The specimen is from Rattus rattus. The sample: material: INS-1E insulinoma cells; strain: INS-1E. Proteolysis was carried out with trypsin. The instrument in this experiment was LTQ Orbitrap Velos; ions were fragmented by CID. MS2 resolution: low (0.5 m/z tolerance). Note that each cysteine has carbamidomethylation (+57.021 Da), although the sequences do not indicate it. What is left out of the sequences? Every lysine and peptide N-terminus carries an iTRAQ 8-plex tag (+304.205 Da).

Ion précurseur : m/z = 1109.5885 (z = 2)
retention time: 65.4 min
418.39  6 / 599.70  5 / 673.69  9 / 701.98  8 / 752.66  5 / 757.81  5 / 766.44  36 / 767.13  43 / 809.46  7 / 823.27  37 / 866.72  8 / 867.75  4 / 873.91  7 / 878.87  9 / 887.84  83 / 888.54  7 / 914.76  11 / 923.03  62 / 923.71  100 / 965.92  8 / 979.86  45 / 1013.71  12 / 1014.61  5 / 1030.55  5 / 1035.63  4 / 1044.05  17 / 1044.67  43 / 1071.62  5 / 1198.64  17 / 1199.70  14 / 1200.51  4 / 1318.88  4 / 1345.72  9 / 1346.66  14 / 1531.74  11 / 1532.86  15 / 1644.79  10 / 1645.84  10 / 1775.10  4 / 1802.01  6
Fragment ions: 1644.79 [y14] | 418.39 [b1 +I] | 1013.71 [b5] | 1198.64 [b7 +GQ] | 1345.72 [b8 +F] | 673.69 [b8++] | 701.98 [b9++ +G] | 1531.74 [b10 +E] | 766.44 [b10++] | 823.27 [b11++ +I] | 887.84 [b12++ +E] | 923.03 [b13++ +A] | 979.86 [b14++ +I] | 1044.05 [b15++ +E] | 1014.61 [b5 iso1] | 1199.70 [b7 iso1] | 1645.84 [y14 iso1]
Best match: IREYFGQFGEIEAIEL
How sure: 0.99
Share of listed intensity explained: 55% | Backbone bonds with an ion: 12 of 15